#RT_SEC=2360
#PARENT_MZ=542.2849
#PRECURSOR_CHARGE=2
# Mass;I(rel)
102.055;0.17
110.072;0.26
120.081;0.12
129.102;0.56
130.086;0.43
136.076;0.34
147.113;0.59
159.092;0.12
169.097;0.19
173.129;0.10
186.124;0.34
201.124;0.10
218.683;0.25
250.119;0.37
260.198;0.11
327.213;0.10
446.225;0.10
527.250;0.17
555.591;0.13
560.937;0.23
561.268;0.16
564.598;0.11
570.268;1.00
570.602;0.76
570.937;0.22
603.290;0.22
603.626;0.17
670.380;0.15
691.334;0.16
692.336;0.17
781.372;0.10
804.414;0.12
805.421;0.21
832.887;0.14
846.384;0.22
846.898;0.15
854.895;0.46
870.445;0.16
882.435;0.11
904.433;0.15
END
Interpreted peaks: 147.113 y(1), 670.380 y(6), 870.445 y(8), 129.102 y(1)-18, 130.086 y(1)-17, 186.124 a(2), 102.055 Imm-E, 110.072 Imm-H
Best hit: NVEAALHAMK (confidence 90%)
PTMs: none | Formula: C46H78N14O14S | Intensity explained: 27% | Cleavages seen: 3 of 9 | Species: Mus musculus | Order not shown by the fragments: N1-V2, E3-A4, A5-M9

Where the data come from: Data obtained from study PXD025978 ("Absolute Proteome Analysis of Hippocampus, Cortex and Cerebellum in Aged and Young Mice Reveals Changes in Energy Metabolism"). organism=Mus musculus. The sample: strain: C57BL/10J; extract: SDS lysate, MED FASP LysC and trypsin digest. Proteolytic enzyme: trypsin. Mass spectrometer Q Exactive HF, fragmentation HCD.